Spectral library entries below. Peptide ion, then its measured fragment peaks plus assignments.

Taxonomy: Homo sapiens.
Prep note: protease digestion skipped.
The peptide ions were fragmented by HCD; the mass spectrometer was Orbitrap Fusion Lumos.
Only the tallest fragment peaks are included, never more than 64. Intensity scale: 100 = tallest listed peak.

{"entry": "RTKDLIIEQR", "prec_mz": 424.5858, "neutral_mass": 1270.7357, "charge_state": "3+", "peaks": [[110.071,7],[120.081,3],[129.102,13],[136.076,2],[158.093,2,"y1-NH3"],[173.129,2],[175.119,10,"y1"],[199.181,7,"internal LI-CO"],[201.123,4,"internal DL-CO"],[209.140,4],[215.139,2],[225.098,2],[227.175,2,"internal LI"],[229.118,2,"internal DL"],[237.135,6],[240.098,3],[242.137,7,"b4-H2O++"],[251.142,8,"b4++"],[253.093,4],[258.174,2],[268.141,2],[273.156,4,"y4++"],[278.663,2],[284.682,2],[285.174,12],[286.151,6,"y2-NH3"],[293.687,21],[303.177,28,"y2"],[307.684,18,"b5++"],[337.114,2],[341.224,7],[341.715,7],[350.229,86],[354.140,4],[355.222,2,"b6-H2O++"],[364.125,6],[364.226,5,"b6++"],[368.666,2],[380.157,2],[382.136,5],[386.251,6,"b3"],[389.168,2],[397.182,2],[406.771,8],[407.168,2],[414.209,4,"y3-H2O"],[415.192,2,"y3-NH3"],[432.220,40,"y3"],[483.268,4,"b4-H2O"],[500.286,2],[501.278,40,"b4"],[528.276,3,"y4-NH3"],[544.285,2],[545.304,100,"y4"],[580.802,2],[586.368,3,"a5"],[600.356,2],[614.362,33,"b5"],[649.404,2],[658.389,22,"y5"],[668.376,2],[699.451,8,"a6"],[727.447,16,"b6"],[771.473,4,"y6"]]}
Reliability: almost certain, 99%

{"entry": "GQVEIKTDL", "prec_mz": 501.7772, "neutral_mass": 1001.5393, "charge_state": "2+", "peaks": [[120.081,6],[129.066,14],[129.102,41],[132.102,9,"y1"],[136.076,7],[141.066,7],[143.118,2],[152.034,9],[158.093,5,"a2"],[165.054,3],[169.061,47,"b2-NH3"],[182.081,5],[183.113,8],[186.087,100,"b2"],[201.124,6],[211.108,2],[217.082,5,"internal TD"],[219.149,3],[229.118,20,"y2-H2O"],[240.134,11],[242.186,20,"internal IK"],[244.166,8],[247.129,3,"y2"],[268.129,4,"b3-NH3"],[285.156,11,"b3"],[293.114,3],[302.150,3],[332.204,2],[342.203,7,"internal VEI"],[343.235,2,"internal IKT"],[345.177,5,"internal KTD"],[348.176,4,"y3"],[353.219,3,"internal EIK-H2O"],[371.229,5,"internal EIK"],[397.171,3,"b4-NH3"],[409.238,2,"y7++"],[414.199,5,"b4"],[454.265,4],[458.261,9,"y4-H2O"],[464.261,5,"y8-H2O++"],[470.297,6,"internal VEIK"],[472.277,7,"internal EIKT"],[474.319,15],[476.272,43,"y4"],[484.256,3],[535.323,2],[553.335,2],[569.293,7],[571.345,16,"y5-H2O"],[587.304,8],[589.356,39,"y5"],[668.360,3],[686.372,13],[690.394,2],[691.395,3],[700.388,20,"y6-H2O"],[718.399,44,"y6"],[756.354,2],[792.444,3],[797.405,3],[799.456,5,"y7-H2O"],[817.467,48,"y7"],[820.440,7],[871.452,7,"b8"]]}
Reliability: almost certain, 99%

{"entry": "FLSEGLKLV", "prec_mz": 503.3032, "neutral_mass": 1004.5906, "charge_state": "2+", "peaks": [[118.086,10,"y1"],[120.081,87,"immonium F"],[129.102,29],[133.086,8],[136.076,13],[143.118,5],[149.045,10],[157.134,11],[166.086,26],[167.056,6],[173.128,11],[177.102,7],[185.129,6],[198.088,4],[201.123,7],[217.082,4],[223.108,20],[226.082,7],[227.066,5],[228.134,6],[229.118,4],[231.170,7,"y2"],[233.165,100,"a2"],[242.186,6],[244.093,5],[261.160,25,"b2"],[274.103,16,"internal SEG"],[281.051,9],[299.062,27],[311.172,6],[342.126,6],[344.977,7],[359.027,6],[359.193,11],[359.265,18,"y3"],[382.725,5],[387.187,19,"internal LSEG"],[411.240,4],[412.292,8,"internal GLKL"],[415.037,17],[420.242,4],[486.879,5],[493.775,51],[515.282,9],[529.372,12,"y5"],[553.272,9],[591.363,7],[600.372,4],[610.356,8],[624.347,5],[628.367,38],[652.341,15],[658.414,5,"y6"],[662.399,21],[727.433,7,"y7-H2O"],[737.434,7],[741.449,4],[745.446,71,"y7"],[761.467,19],[765.427,18],[822.449,12],[858.533,10,"y8"],[876.496,10],[888.518,6,"b8"]]}
Reliability: almost certain, 99%

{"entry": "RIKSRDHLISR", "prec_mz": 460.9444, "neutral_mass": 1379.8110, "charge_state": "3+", "peaks": [[110.071,8,"immonium H"],[127.087,21,"b2-NH3++"],[128.070,6],[129.066,20],[129.102,39],[145.097,9],[155.082,19],[175.119,15,"y1"],[226.155,15],[242.150,13],[260.160,10],[299.172,8],[317.182,19],[330.219,6],[378.727,27,"b6++"],[440.845,5],[441.264,7],[441.902,6],[449.266,8],[449.596,15],[451.576,10],[454.596,6],[454.941,18,"prec-H2O+++"],[455.270,100,"prec-NH3+++"],[455.906,18],[496.834,64],[503.801,6,"b8++"],[527.262,5],[528.606,6],[530.024,6],[530.274,6],[545.282,6],[546.343,6],[546.947,9],[547.279,17],[553.795,34],[556.322,8,"y9++"],[557.285,10],[557.787,12],[570.625,17],[583.782,9],[603.860,11,"b10++"],[612.290,10],[612.800,13],[612.860,17,"y10++"],[613.812,6],[625.378,25,"y5"],[633.814,12],[647.809,15],[648.312,19],[661.389,15],[662.338,15],[670.830,8],[678.829,18],[690.842,6],[697.845,7],[698.343,8],[725.857,9],[734.372,6],[742.876,5],[854.421,6],[941.408,5],[1040.474,7],[1097.495,7]]}
Reliability: almost certain, 99%